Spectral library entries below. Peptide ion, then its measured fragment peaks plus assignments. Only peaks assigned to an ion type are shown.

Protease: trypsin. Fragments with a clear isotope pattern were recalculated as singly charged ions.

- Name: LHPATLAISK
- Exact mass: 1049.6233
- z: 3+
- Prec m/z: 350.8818
Peak m/z	height	ion
234.1456	100	y2+
251.1502	98	b2+
129.1024	87	y1-H2O+
147.1129	80	y1+
418.2664	47	y4+
110.0716	46	imm(H)
130.0864	41	y1-NH3+
347.2295	37	y3+
502.2760	27	b5-H2O+
520.2874	20	b5+
216.1349	20	y2-H2O+
201.1231	14	y4-NH3++
223.1553	13	a2+
//
ID confidence: confident, 99%